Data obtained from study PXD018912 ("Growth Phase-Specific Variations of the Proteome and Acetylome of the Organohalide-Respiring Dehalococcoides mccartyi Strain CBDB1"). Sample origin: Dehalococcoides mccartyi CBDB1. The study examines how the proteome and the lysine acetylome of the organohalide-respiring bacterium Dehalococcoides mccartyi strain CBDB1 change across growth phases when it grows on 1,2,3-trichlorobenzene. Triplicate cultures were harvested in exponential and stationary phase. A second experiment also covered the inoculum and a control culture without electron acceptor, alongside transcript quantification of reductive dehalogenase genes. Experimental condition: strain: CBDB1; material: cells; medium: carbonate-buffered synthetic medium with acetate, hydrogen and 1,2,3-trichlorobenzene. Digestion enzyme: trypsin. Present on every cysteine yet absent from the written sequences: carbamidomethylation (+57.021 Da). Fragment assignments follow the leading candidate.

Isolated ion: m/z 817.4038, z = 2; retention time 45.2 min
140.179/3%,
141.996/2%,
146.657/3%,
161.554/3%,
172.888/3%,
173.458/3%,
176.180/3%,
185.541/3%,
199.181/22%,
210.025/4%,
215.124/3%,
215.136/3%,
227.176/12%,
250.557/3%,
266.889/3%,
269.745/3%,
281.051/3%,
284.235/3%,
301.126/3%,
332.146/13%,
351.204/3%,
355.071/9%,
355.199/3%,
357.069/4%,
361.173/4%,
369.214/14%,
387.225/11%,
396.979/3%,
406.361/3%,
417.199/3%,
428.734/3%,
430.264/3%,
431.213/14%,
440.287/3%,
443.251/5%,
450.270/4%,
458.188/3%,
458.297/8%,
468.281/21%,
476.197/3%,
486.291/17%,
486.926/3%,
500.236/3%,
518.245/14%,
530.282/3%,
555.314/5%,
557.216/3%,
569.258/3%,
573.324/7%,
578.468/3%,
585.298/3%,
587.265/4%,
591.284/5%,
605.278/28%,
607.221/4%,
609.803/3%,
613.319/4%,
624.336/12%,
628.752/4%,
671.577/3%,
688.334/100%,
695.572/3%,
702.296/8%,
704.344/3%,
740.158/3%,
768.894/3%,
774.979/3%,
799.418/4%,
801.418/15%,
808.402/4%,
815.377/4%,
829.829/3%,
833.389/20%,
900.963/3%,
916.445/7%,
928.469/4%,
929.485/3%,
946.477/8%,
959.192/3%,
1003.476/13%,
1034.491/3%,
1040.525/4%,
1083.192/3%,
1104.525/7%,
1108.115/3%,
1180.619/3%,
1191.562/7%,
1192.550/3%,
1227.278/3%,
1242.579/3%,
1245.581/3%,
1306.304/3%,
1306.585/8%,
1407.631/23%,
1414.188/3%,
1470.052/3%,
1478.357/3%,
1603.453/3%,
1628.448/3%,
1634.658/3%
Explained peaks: 591.284: y5, 688.334: y6 +P, 801.418: y7 +I, 916.445: y8 +D, 1003.476: y9 +S, 1104.525: y10 +T, 1191.562: y11 +S, 1306.585: y12 +D, 1407.631: y13 +T, 227.176: b2 +II, 443.251: b4 +TD, 530.282: b5 +S, 833.389: b8 +TSD, 946.477: b9 +I, 624.336: y6-CH4SO, 1040.525: y10-CH4SO, 1242.579: y12-CH4SO, 613.319: b6-H2O, 815.377: b8-H2O, 928.469: b9-H2O, 199.181: a2, 808.402: precursor-H2O++, 417.199: int. ITDS
Rank 1: IITDSTSDIPPEM[Oxidation]AK
How sure: 0.99
Chemical formula: C69H116N16O27S
Precursor mass error: +0.9 ppm
Intensity explained: 44%
Source protein: DegV family protein (cbdbA1191, A0A916KMW6)
Residues: 5-19
Taxon: Dehalococcoides mccartyi
Observed mass: 1632.793 Da